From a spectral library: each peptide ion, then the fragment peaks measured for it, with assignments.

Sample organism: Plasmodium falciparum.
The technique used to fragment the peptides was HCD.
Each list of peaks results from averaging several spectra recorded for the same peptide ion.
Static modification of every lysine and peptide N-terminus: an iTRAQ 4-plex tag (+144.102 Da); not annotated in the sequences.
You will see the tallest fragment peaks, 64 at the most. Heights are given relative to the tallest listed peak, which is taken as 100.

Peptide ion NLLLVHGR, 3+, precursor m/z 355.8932
• 102.055 — 3
• 110.072 — 100 H immonium
• 129.103 — 17
• 130.087 — 11
• 136.077 — 12
• 144.082 — 5
• 145.110 — 60 cleaved tag
• 147.114 — 12
• 156.078 — 15
• 158.093 — 12 y(1)-NH3
• 166.062 — 8
• 169.135 — 6
• 172.077 — 5
• 172.109 — 4
• 175.120 — 39 y(1)
• 184.134 — 10
• 185.105 — 29 y(3)²⁺
• 188.153 — 5
• 195.089 — 16 int. HG
• 197.130 — 4
• 198.089 — 4
• 199.182 — 4
• 200.141 — 4
• 207.114 — 5
• 212.116 — 4
• 213.100 — 4
• 215.115 — 7 y(2)-NH3
• 216.149 — 12
• 220.110 — 4
• 228.184 — 5
• 230.200 — 7
• 231.160 — 5 a(1)
• 232.142 — 39 y(2)
• 234.147 — 10
• 237.137 — 12 int. VH
• 246.195 — 7
• 258.195 — 14
• 259.155 — 56 b(1)
• 270.208 — 4
• 276.169 — 6
• 276.207 — 9
• 285.012 — 4
• 291.159 — 4
• 291.217 — 63
• 301.202 — 4
• 308.175 — 5
• 309.169 — 4
• 329.234 — 8
• 344.245 — 13 a(2)
• 352.176 — 13 y(3)-NH3
• 369.203 — 39 y(3)
• 371.282 — 4
• 372.240 — 64 b(2)
• 381.216 — 4
• 390.287 — 5
• 402.250 — 4
• 454.282 — 5
• 457.293 — 5
• 457.330 — 13 a(3)
• 468.272 — 15 y(4)
• 470.278 — 4
• 485.325 — 24 b(3)
• 488.289 — 7
• 581.357 — 5 y(5)
P(correct): 0.99

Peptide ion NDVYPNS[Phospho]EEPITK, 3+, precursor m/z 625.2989
• 102.055 — 12 E immonium
• 110.072 — 10
• 129.103 — 7
• 130.050 — 3
• 133.061 — 4
• 136.076 — 23 Y immonium
• 145.108 — 11 cleaved tag
• 171.077 — 4
• 175.120 — 3
• 183.150 — 33 int. PI-CO
• 184.072 — 4
• 199.072 — 7
• 211.145 — 11 int. PI
• 212.067 — 5
• 212.104 — 11 int. PN
• 228.183 — 5
• 229.094 — 5
• 230.078 — 6
• 241.083 — 3
• 259.153 — 5 b(1)
• 264.099 — 3
• 281.126 — 13
• 291.216 — 50 y(1)
• 292.699 — 5 y(4)-H2O²⁺
• 301.704 — 34 y(4)²⁺
• 313.115 — 3
• 328.115 — 6
• 365.146 — 4
• 374.181 — 50 b(2)
• 374.253 — 4 y(2)-H2O
• 378.247 — 4
• 382.173 — 10
• 392.264 — 100 y(2)
• 393.142 — 4
• 402.248 — 4
• 404.301 — 5
• 405.260 — 11
• 410.169 — 13
• 420.258 — 3
• 442.159 — 4
• 445.255 — 5 a(3)
• 458.720 — 4
• 460.253 — 3
• 473.250 — 73 b(3)
• 505.349 — 27 y(3)
• 509.244 — 3
• 511.217 — 4
• 523.241 — 3
• 539.212 — 12
• 561.603 — 6
• 570.806 — 3 y(9)-H3PO4²⁺
• 591.362 — 9
• 602.269 — 9
• 602.402 — 81 y(4)
• 608.319 — 16 a(4)
• 635.313 — 3
• 636.314 — 80 b(4)
• 637.191 — 5 int. PNS[Phospho]EE
• 713.436 — 8 y(5)-H2O
• 715.354 — 7 b(5)-H2O
• 731.448 — 4 y(5)
• 847.408 — 6 b(6)
• 916.432 — 4 b(7)-H3PO4
• 1174.519 — 4 b(9)-H3PO4
P(correct): 0.99